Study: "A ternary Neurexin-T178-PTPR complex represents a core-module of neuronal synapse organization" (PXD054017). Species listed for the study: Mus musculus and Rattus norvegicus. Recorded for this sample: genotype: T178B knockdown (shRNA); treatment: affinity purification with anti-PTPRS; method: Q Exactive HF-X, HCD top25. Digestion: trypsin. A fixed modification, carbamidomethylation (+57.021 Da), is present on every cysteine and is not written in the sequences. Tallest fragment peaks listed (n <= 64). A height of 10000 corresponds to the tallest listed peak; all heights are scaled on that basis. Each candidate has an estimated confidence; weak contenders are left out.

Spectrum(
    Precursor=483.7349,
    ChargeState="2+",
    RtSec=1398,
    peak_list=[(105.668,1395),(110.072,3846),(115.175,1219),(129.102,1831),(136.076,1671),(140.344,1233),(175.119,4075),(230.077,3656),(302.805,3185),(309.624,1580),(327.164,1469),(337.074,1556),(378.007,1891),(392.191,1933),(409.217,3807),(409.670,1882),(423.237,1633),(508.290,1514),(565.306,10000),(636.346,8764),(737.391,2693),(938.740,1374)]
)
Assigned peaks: immonium Y 136.076, y1 175.119, b2 230.077, y3-17 392.191, y3 409.217, y4 508.290, y5 565.306, y6 636.346, y7 737.391
Top hit: DNTAGVYAR
Reliability: 99%
Next best: nothing close
Modified residues: none
Theoretical neutral mass: 965.4567 Da
Precursor mass error: -1.5 ppm
Explained intensity: 61%
Bonds covered: 6 of 8
Neutral mass: 965.455 Da
Order not fixed by the main ion series: D1-N2, Y7-A8